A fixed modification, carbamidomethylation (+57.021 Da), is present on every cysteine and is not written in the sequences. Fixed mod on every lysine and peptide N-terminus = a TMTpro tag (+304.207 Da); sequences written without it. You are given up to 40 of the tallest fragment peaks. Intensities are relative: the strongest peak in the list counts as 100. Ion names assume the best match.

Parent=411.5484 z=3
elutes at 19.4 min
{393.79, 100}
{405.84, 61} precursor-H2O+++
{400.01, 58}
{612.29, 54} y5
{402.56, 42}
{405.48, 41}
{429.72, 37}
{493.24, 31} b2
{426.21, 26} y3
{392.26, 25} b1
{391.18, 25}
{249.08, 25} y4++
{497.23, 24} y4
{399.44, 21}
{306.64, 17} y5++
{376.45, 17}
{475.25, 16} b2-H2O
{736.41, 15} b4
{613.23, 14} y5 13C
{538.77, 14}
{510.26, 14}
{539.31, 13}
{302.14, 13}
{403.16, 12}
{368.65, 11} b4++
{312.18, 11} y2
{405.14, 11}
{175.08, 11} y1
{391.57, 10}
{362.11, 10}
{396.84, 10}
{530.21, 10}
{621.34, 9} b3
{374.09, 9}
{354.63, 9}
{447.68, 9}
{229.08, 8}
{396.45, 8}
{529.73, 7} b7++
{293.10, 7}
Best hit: STQDANHR
Confidence: almost certain, 99%
Precursor mass error: +0.3 ppm
Share of listed intensity explained: 41%
Cleavages seen: 7 of 7
Organism: Streptomyces formicae
Measured neutral mass: 1231.623 Da

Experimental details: Sample from Streptomyces formicae. Experimental condition: material: whole-cell biomass; medium: SFM agar; time: 5 days growth. The peptides come from proteins digested with trypsin. Instrument: Orbitrap Eclipse; fragmentation: CID. Fragment m/z values are accurate only to about 0.5.